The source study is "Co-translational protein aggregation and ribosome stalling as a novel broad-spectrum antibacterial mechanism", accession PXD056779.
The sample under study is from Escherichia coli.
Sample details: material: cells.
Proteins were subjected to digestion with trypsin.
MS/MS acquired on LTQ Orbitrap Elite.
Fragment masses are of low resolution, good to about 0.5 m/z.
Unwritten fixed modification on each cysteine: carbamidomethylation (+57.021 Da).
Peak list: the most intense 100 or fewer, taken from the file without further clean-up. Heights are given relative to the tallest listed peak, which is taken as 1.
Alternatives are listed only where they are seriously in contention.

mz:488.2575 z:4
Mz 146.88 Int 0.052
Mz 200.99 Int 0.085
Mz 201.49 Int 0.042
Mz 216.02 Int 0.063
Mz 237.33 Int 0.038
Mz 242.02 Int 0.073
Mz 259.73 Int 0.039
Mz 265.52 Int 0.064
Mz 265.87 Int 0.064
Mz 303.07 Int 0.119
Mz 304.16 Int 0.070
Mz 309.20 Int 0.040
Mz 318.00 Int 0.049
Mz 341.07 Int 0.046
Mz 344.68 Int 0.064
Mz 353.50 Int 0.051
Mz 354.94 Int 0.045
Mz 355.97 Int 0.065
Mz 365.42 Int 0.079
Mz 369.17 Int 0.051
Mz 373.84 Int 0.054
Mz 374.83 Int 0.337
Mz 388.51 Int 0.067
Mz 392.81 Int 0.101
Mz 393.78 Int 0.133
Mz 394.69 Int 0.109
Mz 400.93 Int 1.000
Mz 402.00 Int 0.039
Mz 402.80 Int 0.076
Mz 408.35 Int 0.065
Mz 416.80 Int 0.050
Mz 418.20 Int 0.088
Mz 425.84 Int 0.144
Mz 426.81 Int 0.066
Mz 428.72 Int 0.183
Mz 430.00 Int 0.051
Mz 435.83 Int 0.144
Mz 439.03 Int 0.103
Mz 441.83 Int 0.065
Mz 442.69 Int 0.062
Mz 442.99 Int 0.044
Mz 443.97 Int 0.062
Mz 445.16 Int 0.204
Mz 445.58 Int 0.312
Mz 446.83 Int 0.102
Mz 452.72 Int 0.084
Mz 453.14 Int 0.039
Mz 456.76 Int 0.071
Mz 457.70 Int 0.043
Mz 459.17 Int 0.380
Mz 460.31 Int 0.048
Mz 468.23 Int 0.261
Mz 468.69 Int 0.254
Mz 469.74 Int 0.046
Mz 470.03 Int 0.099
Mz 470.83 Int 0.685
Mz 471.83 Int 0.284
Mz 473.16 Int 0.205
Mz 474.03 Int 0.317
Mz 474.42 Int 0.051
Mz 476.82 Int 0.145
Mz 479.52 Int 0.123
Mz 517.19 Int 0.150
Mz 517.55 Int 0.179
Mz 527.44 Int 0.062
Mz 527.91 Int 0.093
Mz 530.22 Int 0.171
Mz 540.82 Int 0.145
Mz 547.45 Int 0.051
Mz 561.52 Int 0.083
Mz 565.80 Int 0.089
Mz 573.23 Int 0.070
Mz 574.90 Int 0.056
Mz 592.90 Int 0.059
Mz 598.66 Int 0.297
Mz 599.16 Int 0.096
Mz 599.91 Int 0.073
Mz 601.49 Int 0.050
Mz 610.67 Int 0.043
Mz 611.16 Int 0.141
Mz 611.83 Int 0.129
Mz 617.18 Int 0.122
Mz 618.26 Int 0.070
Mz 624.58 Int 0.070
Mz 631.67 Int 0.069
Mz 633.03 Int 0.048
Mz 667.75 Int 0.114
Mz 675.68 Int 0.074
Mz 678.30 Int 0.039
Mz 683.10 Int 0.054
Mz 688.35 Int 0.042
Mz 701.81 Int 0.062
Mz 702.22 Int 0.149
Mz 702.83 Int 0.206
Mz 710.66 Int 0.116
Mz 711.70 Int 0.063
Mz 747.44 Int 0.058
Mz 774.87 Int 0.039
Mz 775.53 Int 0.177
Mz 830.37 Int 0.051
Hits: {"VHQGYDHRGVALSAGVQR": "99%"}
Modified residues: none | Chemical formula: C83H132N30O25 | Backbone bonds with an ion: 6 of 17 | From protein: Phosphoenolpyruvate synthase (ppsA, P23538) | Measured neutral mass: 1949.001 Da | Order not fixed by the main ion series: V1-R8, G9-A11, G15-V16, Q17-R18
Fragment matches: 303.07 = y2+; 445.58 = b12+++; 459.17 = y4+; 460.31 = y4+ iso1; 479.52 = y10++; 530.22 = y5+; 611.16 = b11++; 617.18 = y6+ or y12-H2O++; 667.75 = b12++